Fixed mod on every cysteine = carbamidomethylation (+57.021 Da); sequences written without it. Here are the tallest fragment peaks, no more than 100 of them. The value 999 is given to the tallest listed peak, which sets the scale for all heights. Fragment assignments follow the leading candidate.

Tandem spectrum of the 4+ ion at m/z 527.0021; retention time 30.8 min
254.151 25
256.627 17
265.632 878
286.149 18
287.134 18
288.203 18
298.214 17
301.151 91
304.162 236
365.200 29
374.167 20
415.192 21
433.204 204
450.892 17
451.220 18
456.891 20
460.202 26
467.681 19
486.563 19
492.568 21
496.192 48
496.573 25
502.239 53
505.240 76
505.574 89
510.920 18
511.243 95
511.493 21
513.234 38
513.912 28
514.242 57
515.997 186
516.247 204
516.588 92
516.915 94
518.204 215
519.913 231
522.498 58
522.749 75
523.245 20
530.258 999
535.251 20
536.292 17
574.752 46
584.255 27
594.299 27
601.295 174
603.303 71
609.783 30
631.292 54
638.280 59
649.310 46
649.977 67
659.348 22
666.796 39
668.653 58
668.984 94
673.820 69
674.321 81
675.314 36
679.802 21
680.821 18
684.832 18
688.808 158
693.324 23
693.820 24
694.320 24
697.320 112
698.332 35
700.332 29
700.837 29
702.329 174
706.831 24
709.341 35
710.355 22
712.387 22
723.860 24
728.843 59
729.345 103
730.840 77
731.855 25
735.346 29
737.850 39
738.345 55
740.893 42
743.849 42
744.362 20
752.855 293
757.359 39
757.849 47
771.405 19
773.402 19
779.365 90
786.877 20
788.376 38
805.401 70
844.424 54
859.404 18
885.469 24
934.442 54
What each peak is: 304.162: y2 +ER | 433.204: y3 +E | 530.258: y4 +P | 265.632: y4++ | 601.295: y5 +A | 301.151: y5++ | 365.200: y6++ +K | 844.424: y7 +D | 693.820: y11++ | 486.563: y12+++ +A | 859.404: y14++ +FL | 668.653: y18+++ | 287.134: b4 | 535.251: b6 +TF | 752.855: b14++ | 788.376: b15++ +A | 286.149: y2-H2O | 415.192: y3-H2O | 513.234: y4-NH3 | 256.627: y4-H2O++ | 743.849: b14-H2O++ | 779.365: b15-H2O++ | 522.498: precursor-H2O++++ | 522.749: precursor-NH3++++ | 668.984: y18+++ M+1 | 694.320: y11++ M+1
Peptide call: TGGATFLAYDLIDKAPEER plus a calcium ion in place of two protons (+37.947 Da), site not determined
Chance of being right: 90%

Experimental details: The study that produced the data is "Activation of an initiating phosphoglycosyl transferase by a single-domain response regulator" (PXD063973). The specimen is from Myxococcus xanthus DK 1622. Proteins were digested with trypsin. Spectra were acquired by HCD fragmentation; the instrument was Orbitrap Exploris 480.